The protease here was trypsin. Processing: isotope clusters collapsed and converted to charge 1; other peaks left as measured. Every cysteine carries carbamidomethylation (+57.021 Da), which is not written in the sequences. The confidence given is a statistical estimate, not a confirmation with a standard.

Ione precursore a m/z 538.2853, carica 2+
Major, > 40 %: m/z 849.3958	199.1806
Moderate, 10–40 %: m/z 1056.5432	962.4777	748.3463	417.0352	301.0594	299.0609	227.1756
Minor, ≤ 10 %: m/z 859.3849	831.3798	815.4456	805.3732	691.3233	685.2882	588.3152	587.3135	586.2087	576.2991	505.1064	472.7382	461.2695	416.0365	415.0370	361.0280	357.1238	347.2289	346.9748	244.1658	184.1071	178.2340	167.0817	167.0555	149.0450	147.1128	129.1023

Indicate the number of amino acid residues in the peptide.
The peptide has 11 residues.

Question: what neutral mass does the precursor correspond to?
The calculation (m/z − 1.00728) × 2 returns 1074.556 Da.

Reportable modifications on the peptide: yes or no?
Modifications to report: none.

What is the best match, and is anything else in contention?
* IITGDDGGTVK [0.99]

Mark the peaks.
147.1128 -> y1, 347.2289 -> y3, 461.2695 -> y5, 576.2991 -> y6, 691.3233 -> y7, 748.3463 -> y8, 849.3958 -> y9, 962.4777 -> y10, 227.1756 -> b2, 129.1023 -> y1-H2O, 831.3798 -> y9-H2O, 472.7382 -> y10-H2O^2, 199.1806 -> a2

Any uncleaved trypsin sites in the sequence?
None present.